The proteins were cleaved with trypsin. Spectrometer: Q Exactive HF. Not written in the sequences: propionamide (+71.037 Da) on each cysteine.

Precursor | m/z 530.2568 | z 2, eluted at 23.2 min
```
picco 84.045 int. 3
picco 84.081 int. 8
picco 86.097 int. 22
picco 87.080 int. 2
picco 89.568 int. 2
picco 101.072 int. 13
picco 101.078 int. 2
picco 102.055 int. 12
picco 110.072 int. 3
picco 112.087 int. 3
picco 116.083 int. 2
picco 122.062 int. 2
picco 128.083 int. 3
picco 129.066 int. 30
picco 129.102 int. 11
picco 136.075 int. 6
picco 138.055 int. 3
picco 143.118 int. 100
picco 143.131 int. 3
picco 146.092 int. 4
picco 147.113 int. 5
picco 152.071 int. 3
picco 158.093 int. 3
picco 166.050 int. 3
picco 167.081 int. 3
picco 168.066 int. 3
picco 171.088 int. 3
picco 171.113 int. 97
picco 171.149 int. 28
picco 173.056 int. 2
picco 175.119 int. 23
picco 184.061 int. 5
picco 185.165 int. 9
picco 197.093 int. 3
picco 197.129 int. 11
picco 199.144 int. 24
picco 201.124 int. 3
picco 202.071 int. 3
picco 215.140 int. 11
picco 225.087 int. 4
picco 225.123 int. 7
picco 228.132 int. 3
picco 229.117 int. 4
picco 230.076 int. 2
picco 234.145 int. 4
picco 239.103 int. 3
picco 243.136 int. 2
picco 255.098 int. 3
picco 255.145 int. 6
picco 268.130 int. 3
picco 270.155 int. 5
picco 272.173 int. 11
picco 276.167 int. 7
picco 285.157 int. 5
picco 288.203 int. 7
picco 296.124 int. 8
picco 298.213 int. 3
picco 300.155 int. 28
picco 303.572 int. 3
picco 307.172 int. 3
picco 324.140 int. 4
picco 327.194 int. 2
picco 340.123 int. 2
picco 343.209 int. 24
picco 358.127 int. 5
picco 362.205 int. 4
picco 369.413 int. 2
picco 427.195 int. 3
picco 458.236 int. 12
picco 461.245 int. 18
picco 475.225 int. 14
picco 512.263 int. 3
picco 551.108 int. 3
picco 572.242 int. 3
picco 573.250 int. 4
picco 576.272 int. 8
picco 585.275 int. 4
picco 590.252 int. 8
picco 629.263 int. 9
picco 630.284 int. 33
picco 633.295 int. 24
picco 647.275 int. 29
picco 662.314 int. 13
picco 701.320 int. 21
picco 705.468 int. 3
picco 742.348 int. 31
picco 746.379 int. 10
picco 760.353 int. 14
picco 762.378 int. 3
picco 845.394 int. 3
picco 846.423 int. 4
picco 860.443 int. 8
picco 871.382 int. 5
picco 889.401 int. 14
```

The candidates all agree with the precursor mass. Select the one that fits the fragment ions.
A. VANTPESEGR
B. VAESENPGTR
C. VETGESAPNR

B, VAESENPGTR. Matched b and y ions stand at 4 for A, 6 for B and 2 for C.

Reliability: fairly high, 95%
Peaks accounted for:
84.045	Imm-E-H2O
102.055	Imm-E
112.087	Imm-R-NH3
143.118	a2
158.093	y1-NH3
171.113	b2
175.119	y1
276.167	y2
300.155	b3
742.348	y7-H2O
760.353	y7
871.382	y8-H2O
889.401	y8
Likely co-fragmented peptide: VVVVGDQSAGK/2 at m/z 529.80, with y1 147.113, b2 199.144, b3 298.213, y4 362.205, y7 662.314, y9 860.443